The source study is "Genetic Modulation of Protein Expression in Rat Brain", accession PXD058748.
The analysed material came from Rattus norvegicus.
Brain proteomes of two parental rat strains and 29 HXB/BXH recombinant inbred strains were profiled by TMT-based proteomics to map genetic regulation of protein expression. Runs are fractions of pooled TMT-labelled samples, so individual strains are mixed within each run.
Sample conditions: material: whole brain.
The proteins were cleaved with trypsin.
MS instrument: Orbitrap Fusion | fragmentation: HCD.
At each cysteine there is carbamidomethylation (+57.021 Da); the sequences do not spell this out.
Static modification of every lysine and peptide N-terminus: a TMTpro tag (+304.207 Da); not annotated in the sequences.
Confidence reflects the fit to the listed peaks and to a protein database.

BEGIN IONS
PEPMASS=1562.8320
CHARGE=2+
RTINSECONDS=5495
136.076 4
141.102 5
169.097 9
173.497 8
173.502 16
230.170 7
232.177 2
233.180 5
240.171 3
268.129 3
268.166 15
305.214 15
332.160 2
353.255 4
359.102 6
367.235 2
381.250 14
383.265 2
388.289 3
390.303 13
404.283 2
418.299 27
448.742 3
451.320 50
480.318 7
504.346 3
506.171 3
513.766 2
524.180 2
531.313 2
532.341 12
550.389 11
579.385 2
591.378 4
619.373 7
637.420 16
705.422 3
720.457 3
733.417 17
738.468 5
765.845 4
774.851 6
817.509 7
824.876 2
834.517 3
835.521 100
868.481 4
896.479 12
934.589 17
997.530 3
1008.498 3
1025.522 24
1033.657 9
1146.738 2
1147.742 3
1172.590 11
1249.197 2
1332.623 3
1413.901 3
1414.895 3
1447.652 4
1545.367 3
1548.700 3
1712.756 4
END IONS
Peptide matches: {"INSNYEFCDTYPAVIVVPTSVK": "99%"}
Formula: C130[13C]14H224N28[15N]4O42S; Theoretical neutral mass: 3123.6448 Da; Precursor error: +1.5 ppm; Protein's organism: Rattus norvegicus; Order not shown by the fragments: P12-V14
Ion assignments:
136.076,immonium Y
141.102,internal-PA-CO
169.097,internal-PA
268.166,internal-PAV
305.214,whole tag
332.160,internal-YPA
381.250,internal-PAVI
383.265,internal-AVIV
390.303,a1
418.299,b1
451.320,y1
480.318,internal-PAVIV
504.346,a2
524.180,internal-FCDT
532.341,b2
550.389,y2
579.385,internal-PAVIVV
591.378,a3
619.373,b3
637.420,y3
705.422,a4
720.457,y4-H2O
733.417,b4
738.468,y4
817.509,y5-H2O
835.521,y5
868.481,a5
896.479,b5
934.589,y6
997.530,a6
1008.498,b6-NH3
1025.522,b6
1033.657,y7
1146.738,y8
1147.742,y8 iso1
1172.590,b7
1332.623,b8
1413.901,y11
1414.895,y11 iso1
1447.652,b9
1548.700,b10